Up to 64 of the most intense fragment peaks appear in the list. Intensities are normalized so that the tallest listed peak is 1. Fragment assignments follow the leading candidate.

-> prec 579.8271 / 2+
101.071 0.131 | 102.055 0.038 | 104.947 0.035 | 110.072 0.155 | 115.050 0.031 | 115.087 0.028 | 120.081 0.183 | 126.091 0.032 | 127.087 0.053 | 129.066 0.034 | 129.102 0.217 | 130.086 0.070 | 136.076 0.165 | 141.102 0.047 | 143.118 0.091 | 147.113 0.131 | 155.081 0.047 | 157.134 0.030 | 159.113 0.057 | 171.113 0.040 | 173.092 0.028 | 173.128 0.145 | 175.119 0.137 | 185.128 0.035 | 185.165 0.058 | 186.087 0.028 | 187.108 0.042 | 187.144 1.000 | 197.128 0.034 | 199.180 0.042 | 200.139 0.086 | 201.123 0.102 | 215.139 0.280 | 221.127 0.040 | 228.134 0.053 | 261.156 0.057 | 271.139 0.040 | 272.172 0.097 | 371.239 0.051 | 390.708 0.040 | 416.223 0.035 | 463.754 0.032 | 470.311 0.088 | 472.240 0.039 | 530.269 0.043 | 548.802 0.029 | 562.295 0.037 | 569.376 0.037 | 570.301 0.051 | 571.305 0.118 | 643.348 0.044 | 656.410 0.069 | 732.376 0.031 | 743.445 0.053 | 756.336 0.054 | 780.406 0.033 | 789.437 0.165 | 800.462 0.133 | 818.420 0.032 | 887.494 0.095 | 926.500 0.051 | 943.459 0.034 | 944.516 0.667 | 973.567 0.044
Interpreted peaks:
y1 +R	175.119
y2 +P	272.172
y3 +V	371.239
y4 +V	470.311
y5 +V	569.376
y6 +S	656.410
y7 +S	743.445
y8 +G	800.462
y10 +GS	944.516
b2 +TL	215.139
y10-H2O	926.500
y10-H2O(2+)	463.754
b2-H2O	197.128
a2	187.144
int(LG-CO)	143.118
int(SV-CO)	159.113
int(LG)	171.113
int(SV)	187.108
Putative peptide: TLGSGSSVVVPR, 0.99
Formula: C49H87N15O17
Theoretical neutral mass: 1157.6404 Da
Precursor mass error: -0.7 ppm
Intensity explained: 49%
Cleavages seen: 9 of 11
Neutral mass: 1157.640 Da

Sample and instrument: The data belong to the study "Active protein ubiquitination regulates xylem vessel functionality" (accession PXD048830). Sample source (organism): Arabidopsis thaliana. The sample: material: seedling; treatment: dexamethasone (DEX); dose: 10 uM; time: 6 h; medium: Murashige and Skoog medium; extract: ubiquitin remnant (K-ε-GG) peptide immunoprecipitation. Proteolytic enzyme: trypsin. Acquired on Q Exactive Plus with HCD.